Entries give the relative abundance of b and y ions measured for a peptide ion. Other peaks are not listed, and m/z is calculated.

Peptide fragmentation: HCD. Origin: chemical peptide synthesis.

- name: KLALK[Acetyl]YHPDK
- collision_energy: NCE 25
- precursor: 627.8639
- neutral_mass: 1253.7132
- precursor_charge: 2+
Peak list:
(147.113,11.0%) y1+,
(242.186,17.0%) b2+,
(262.140,5.0%) y2+,
(313.223,4.0%) b3+,
(359.193,84.0%) y3+,
(426.307,6.0%) b4+,
(471.756,3.0%) y7++,
(496.251,14.0%) y4+,
(507.274,12.0%) y8++,
(554.811,44.0%) b9++,
(563.816,84.0%) y9++,
(596.413,12.0%) b5+,
(659.315,22.0%) y5+,
(759.476,13.0%) b6+,
(829.420,20.0%) y6+,
(896.535,76.0%) b7+,
(942.504,30.0%) y7+,
(1013.541,100.0%) y8+,
(1108.615,14.0%) b9+,
(1126.625,58.0%) y9+

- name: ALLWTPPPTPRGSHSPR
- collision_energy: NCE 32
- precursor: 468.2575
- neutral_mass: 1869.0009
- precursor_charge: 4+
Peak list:
(175.119,3.0%) y1+,
(185.128,25.0%) b2+,
(272.172,8.0%) y2+,
(298.213,6.0%) b3+,
(364.528,5.0%) y10+++,
(396.879,43.0%) y11+++,
(429.230,41.0%) y12+++,
(447.239,6.0%) y8++,
(484.292,2.0%) b4+,
(497.762,3.0%) y9++,
(546.289,61.0%) y10++,
(585.340,2.0%) b5+,
(594.815,100.0%) y11++,
(643.342,63.0%) y12++,
(693.865,17.0%) y13++

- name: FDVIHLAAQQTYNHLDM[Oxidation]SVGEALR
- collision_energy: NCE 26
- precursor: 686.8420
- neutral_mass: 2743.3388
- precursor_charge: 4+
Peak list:
(175.119,7.1%) y1+,
(263.103,14.3%) b2+,
(359.240,10.0%) y3+,
(362.171,4.3%) b3+,
(398.721,2.9%) b7++,
(434.240,7.1%) b8++,
(488.283,4.3%) y4+,
(498.269,11.4%) b9++,
(545.304,100.0%) y5+,
(546.939,1.4%) b14+++,
(562.298,17.1%) b10++,
(583.946,1.4%) y15+++,
(612.314,2.9%) b5+,
(612.822,7.1%) b11++,
(622.309,4.3%) y11++,
(622.976,2.9%) b16+++,
(644.373,10.0%) y6+,
(671.988,4.3%) b17+++,
(679.330,8.6%) y12++,
(725.398,11.4%) b6+,
(731.405,8.6%) y7+,
(751.375,4.3%) b13++,
(757.371,10.0%) y20+++,
(760.862,24.3%) y13++,
(795.066,7.1%) y21+++,
(796.435,17.1%) b7+,
(811.386,44.3%) y14++,
(828.088,15.7%) y22+++,
(866.431,28.6%) y23+++,
(867.472,20.0%) b8+,
(875.415,27.1%) y15++,
(876.447,8.6%) b15++,
(933.960,11.4%) b16++,
(995.531,8.6%) b9+,
(1007.478,11.4%) b17++,
(1010.481,7.1%) y18++,
(1050.994,21.4%) b18++

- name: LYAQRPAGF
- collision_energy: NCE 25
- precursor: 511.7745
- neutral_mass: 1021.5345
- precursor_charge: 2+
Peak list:
(166.086,3.0%) y1+,
(223.108,3.0%) y2+,
(277.155,29.0%) b2+,
(348.192,5.0%) b3+,
(373.701,3.0%) y7++,
(391.198,6.0%) y4+,
(400.724,1.0%) b7++,
(429.235,1.0%) b8++,
(455.233,9.0%) y8++,
(547.299,8.0%) y5+,
(632.352,6.0%) b5+,
(675.357,17.0%) y6+,
(746.394,100.0%) y7+,
(800.441,3.0%) b7+,
(857.463,2.0%) b8+,
(909.458,19.0%) y8+

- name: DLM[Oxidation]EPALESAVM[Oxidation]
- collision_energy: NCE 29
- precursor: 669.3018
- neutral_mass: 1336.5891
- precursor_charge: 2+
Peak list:
(166.053,100.0%) y1+,
(229.118,5.0%) b2+,
(265.122,55.0%) y2+,
(376.154,22.0%) b3+,
(423.191,9.0%) y4+,
(505.196,10.0%) b4+,
(552.233,6.0%) y5+,
(673.286,7.0%) b6+,
(786.370,18.0%) b7+,
(833.407,25.0%) y8+,
(915.413,17.0%) b8+,
(1002.445,7.0%) b9+,
(1073.482,10.0%) b10+

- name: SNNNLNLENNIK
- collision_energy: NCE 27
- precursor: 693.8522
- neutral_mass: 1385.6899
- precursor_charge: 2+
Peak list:
(147.113,19.0%) y1+,
(202.082,36.0%) b2+,
(260.197,9.0%) y2+,
(316.125,10.0%) b3+,
(374.240,12.0%) y3+,
(430.168,23.0%) b4+,
(488.283,34.0%) y4+,
(543.252,28.0%) b5+,
(593.315,7.0%) y10++,
(617.325,58.0%) y5+,
(650.336,2.0%) y11++,
(657.295,4.0%) b6+,
(730.409,50.0%) y6+,
(770.379,5.0%) b7+,
(844.452,100.0%) y7+,
(899.422,1.0%) b8+,
(957.536,33.0%) y8+,
(1071.579,20.0%) y9+,
(1185.622,11.0%) y10+,
(1240.592,1.0%) b11+

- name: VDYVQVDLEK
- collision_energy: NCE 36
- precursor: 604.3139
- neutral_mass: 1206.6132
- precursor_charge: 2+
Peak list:
(147.113,35.0%) y1+,
(215.103,100.0%) b2+,
(276.155,35.0%) y2+,
(378.166,71.0%) b3+,
(389.239,57.0%) y3+,
(477.234,2.0%) b4+,
(504.266,72.0%) y4+,
(603.335,66.0%) y5+,
(605.293,18.0%) b5+,
(731.393,86.0%) y6+,
(830.462,60.0%) y7+,
(993.525,28.0%) y8+,
(1108.552,23.0%) y9+

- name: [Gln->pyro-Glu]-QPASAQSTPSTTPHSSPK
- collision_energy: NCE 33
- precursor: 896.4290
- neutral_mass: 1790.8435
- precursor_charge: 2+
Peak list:
(147.113,2.0%) y1+,
(209.092,11.0%) b2+,
(244.166,16.0%) y2+,
(280.129,4.0%) b3+,
(331.198,11.0%) y3+,
(367.161,44.0%) b4+,
(418.230,11.0%) y4+,
(438.198,37.0%) b5+,
(519.764,7.0%) y10++,
(555.289,6.0%) y5+,
(566.257,19.0%) b6+,
(570.288,1.0%) y11++,
(652.341,68.0%) y6+,
(677.833,1.0%) y13++,
(753.389,10.0%) y7+,
(854.437,6.0%) y8+,
(941.469,6.0%) y9+,
(1038.521,100.0%) y10+,
(1139.569,20.0%) y11+,
(1226.601,31.0%) y12+,
(1354.660,7.0%) y13+,
(1425.697,3.0%) y14+

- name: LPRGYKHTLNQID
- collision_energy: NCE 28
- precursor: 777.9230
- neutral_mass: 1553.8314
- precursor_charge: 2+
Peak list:
(489.230,11.8%) y4+,
(590.833,11.8%) b10++,
(654.862,70.6%) b11++,
(711.404,100.0%) b12++,
(715.425,23.5%) b6+,
(721.381,11.8%) y12++,
(840.421,11.8%) y7+,
(852.484,11.8%) b7+,
(1066.616,17.7%) b9+

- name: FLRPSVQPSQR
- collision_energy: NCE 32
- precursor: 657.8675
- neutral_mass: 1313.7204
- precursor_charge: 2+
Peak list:
(175.119,27.3%) y1+,
(417.261,45.5%) b3+,
(449.741,18.2%) y8++,
(487.262,18.2%) y4+,
(700.414,9.1%) b6+,
(828.473,45.5%) b7+,
(898.474,100.0%) y8+,
(1140.616,9.1%) b10+

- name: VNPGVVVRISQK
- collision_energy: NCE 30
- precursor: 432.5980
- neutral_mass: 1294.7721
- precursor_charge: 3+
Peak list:
(147.113,9.0%) y1+,
(214.119,22.0%) b2+,
(275.171,1.0%) y2+,
(362.203,2.0%) y3+,
(365.732,3.0%) y6++,
(415.266,5.0%) y7++,
(464.801,7.0%) y8++,
(475.287,2.0%) y4+,
(493.311,21.0%) y9++,
(541.838,100.0%) y10++,
(598.859,7.0%) y11++,
(631.389,4.0%) y5+,
(730.457,10.0%) y6+,
(829.525,14.0%) y7+,
(928.594,4.0%) y8+,
(985.615,11.0%) y9+